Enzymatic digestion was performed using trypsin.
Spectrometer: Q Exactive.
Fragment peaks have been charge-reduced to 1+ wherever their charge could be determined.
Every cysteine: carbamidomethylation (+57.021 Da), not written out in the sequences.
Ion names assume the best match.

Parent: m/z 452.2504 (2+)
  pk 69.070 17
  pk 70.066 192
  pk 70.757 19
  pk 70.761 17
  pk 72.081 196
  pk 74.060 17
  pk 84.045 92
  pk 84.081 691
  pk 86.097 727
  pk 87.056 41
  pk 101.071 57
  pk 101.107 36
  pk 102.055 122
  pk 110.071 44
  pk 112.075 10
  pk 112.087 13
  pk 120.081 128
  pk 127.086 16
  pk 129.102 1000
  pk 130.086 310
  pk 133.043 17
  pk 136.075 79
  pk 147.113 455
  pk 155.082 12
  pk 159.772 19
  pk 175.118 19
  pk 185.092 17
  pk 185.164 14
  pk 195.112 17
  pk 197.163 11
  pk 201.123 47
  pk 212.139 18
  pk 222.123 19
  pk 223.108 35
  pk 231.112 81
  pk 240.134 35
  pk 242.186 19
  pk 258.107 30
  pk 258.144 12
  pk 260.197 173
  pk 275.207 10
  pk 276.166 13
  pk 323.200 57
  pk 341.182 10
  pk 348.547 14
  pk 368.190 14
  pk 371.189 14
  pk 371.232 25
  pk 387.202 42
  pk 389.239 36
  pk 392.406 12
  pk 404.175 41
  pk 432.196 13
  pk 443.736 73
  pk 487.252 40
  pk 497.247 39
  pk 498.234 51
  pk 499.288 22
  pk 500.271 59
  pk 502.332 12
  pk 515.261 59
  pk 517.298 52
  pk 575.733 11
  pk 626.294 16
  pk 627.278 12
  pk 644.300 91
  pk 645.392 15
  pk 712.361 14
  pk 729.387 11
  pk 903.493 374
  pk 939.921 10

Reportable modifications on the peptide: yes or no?
Yep: cyclisation to pyroglutamate on the N-terminus.

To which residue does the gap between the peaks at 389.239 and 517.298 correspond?
Difference 128.059, in line with glutamine (Q) (residue mass 128.059).

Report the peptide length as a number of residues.
7 residues in total.

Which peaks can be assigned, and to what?
- a1, 84.045
- imm(K-17), 84.081
- imm(L/I), 86.097
- imm(Q), 101.071
- imm(K), 101.107
- imm(E), 102.055
- imm(F), 120.081
- y1-18, 129.102
- y1-17, 130.086
- y1, 147.113
- a2, 231.112
- y2-18, 242.186
- int QE, 258.107
- y2, 260.197
- y5^2, 323.200
- int QEL, 371.189
- y3-18, 371.232
- b3, 387.202
- y3, 389.239
- parent-17^2, 443.736
- b4-18, 497.247
- b4-17, 498.234
- y4-18, 499.288
- y4-17, 500.271
- b4, 515.261
- y4, 517.298
- b5-18, 626.294
- b5-17, 627.278
- b5, 644.300
- y5, 645.392
- parent, 903.493

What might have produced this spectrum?
[Gln->pyro-Glu]-QFKQELK
Confidence: very high, 99%